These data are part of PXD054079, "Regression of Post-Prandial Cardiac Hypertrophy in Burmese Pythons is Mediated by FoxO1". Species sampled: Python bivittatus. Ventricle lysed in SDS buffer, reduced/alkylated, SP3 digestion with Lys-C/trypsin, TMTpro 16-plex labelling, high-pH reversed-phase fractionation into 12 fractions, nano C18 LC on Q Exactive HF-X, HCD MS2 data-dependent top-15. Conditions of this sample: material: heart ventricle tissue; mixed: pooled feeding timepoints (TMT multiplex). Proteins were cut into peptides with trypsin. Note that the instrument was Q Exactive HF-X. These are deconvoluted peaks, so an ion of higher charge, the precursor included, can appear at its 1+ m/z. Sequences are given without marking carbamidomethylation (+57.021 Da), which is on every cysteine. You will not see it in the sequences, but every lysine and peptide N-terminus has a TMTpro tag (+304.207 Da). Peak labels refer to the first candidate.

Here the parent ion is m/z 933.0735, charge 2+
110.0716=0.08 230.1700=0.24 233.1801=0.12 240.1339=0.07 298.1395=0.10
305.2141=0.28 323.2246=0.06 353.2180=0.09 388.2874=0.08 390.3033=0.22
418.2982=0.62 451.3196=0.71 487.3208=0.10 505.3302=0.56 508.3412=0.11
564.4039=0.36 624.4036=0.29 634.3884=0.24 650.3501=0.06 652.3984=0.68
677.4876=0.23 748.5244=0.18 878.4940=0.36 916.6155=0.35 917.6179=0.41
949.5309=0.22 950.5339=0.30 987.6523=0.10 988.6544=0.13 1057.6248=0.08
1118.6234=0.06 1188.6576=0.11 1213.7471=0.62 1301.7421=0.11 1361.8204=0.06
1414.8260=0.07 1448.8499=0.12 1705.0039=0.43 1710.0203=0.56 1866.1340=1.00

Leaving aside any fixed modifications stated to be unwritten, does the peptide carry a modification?
Modifications to report: none.

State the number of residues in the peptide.
A total of 12 residues.

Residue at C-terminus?
Lysine (K)

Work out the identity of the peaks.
[(451.3196, "y1 +K"), (564.4039, "y2 +L"), (677.4876, "y3 +L"), (748.5244, "y4 +A"), (916.6155, "y6 +PA"), (987.6523, "y7 +A"), (1213.7471, "y9 +PE"), (418.2982, "b1 +L"), (505.3302, "b2 +S"), (652.3984, "b3 +F"), (878.4940, "b5 +PE"), (949.5309, "b6 +A"), (1188.6576, "b9 +PAA"), (1301.7421, "b10 +L"), (1414.8260, "b11 +L"), (487.3208, "b2-H2O"), (634.3884, "b3-H2O"), (390.3033, "a1"), (624.4036, "a3"), (240.1339, "int. APA"), (298.1395, "int. PEA"), (353.2180, "int. PAAL"), (305.2141, "tag ion"), (917.6179, "y6 iso1")]

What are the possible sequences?
LSFPEAPAALLK, 99%